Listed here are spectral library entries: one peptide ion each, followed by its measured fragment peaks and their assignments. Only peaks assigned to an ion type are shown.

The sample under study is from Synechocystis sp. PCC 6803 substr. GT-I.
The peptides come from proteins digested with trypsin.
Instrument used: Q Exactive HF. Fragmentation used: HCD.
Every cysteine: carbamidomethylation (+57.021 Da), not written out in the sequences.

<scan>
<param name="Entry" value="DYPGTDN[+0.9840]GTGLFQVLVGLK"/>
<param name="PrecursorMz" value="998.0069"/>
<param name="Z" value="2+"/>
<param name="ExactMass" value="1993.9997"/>
<mz_values>147.113 155.082 228.134 238.119 251.103 256.129 260.197 270.181 279.097 317.218 371.156 416.287 486.183 529.371 628.439 756.499 849.957 858.962 903.566 1016.651 1073.672 1174.721 1231.742 1346.770 1461.796 1562.844 1619.862 1716.918</mz_values>
<intensity_values>68 59 19 17 142 92 29 19 34 252 172 135 222 130 65 60 259 999 144 47 192 63 203 101 95 39 74 42</intensity_values>
<ion>"y1" "internal-PG" "internal-QV" "internal-PGT-H2O" "a2" "internal-PGT" "y2" "internal-LVG" "b2" "y3" "internal-PGTD" "y4" "internal-PGTDN[+0.9840]" "y5" "y6" "y7" "y17-H2O++" "y17++" "y8" "y9" "y10" "y11" "y12" "y13" "y14" "y15" "y16" "y17"</ion>
</scan>
Confidence: high

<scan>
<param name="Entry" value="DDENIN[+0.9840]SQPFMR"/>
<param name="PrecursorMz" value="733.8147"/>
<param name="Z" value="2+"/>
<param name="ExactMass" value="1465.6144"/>
<mz_values>102.055 175.119 200.140 203.066 213.051 216.098 226.082 227.067 228.134 231.061 244.093 245.077 306.159 332.109 342.093 357.176 359.120 360.104 446.151 453.228 456.137 457.118 474.147 497.246 533.254 550.281 559.237 569.221 570.204 587.231 661.313 678.339 765.371 862.388 863.373 880.399 975.473 976.463 993.483 1090.504 1107.526 1219.544</mz_values>
<intensity_values>54 111 64 92 15 15 65 19 22 242 147 32 48 17 54 15 25 197 30 27 61 49 255 17 41 397 37 13 27 104 24 134 265 47 71 999 17 14 195 24 110 16</intensity_values>
<ion>"imm. E" "y1" "internal-NI-CO" "a2" "b2-H2O" "internal-SQ" "internal-EN-H2O" "internal-DE-H2O" "internal-NI" "b2" "internal-EN" "internal-DE" "y2" "a3" "b3-H2O" "internal-ENI" "internal-DEN" "b3" "a4" "y3" "b4-H2O" "b4-NH3" "b4" "y8++" "y4-NH3" "y4" "a5" "b5-H2O" "b5-NH3" "b5" "y5-NH3" "y5" "y6" "y7-H2O" "y7-NH3" "y7" "y8-H2O" "y8-NH3" "y8" "y9-NH3" "y9" "y10-NH3"</ion>
</scan>
Confidence: high

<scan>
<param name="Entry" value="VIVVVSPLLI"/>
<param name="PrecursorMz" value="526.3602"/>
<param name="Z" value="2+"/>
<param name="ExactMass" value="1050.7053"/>
<mz_values>86.097 132.102 171.150 183.150 185.165 199.145 211.144 213.160 245.186 298.176 298.212 312.228 324.228 383.302 385.246 397.246 411.261 411.297 455.323 510.367 542.356 579.388 597.396 676.442 694.450 807.537</mz_values>
<intensity_values>999 199 22 26 227 25 63 176 155 64 38 188 42 28 26 31 45 168 44 66 22 94 60 16 32 22</intensity_values>
<ion>"imm. L/I" "y1" "internal-VV-CO" "internal-PL-CO" "a2" "internal-VV" "internal-PL" "b2" "y2" "internal-SPL" "internal-VVV" "b3" "internal-PLL" "a4" "internal-VVVS" "internal-VSPL" "internal-SPLL" "b4" "y4" "b5" "y5" "b6-H2O" "b6" "b7-H2O" "b7" "b8"</ion>
</scan>
Confidence: high

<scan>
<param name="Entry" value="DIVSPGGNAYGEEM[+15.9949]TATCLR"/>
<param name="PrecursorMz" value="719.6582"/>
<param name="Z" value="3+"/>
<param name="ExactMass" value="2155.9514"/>
<mz_values>175.119 187.108 201.124 212.103 229.118 288.203 326.146 328.187 397.182 415.219 448.234 549.281 560.248 620.319 721.366 804.409 862.873 863.371 868.401 915.388 915.895 933.449 1119.511 1165.498 1282.581 1346.572 1417.612</mz_values>
<intensity_values>154 145 999 67 835 103 122 377 145 171 149 380 85 348 340 64 92 120 144 63 81 82 190 79 87 111 59</intensity_values>
<ion>"y1" "internal-VS" "a2" "internal-PGG" "b2" "y2" "internal-PGGN" "b3" "internal-PGGNA" "b4" "y3" "y4" "internal-PGGNAY" "y5" "y6" "y7-CH4SO" "y16-H2O++" "y16-NH3++" "y7" "y17++" "y17++ iso1" "y8-CH4SO" "y10-CH4SO" "y10-H2O" "y11-CH4SO" "y11" "y12"</ion>
</scan>
Confidence: high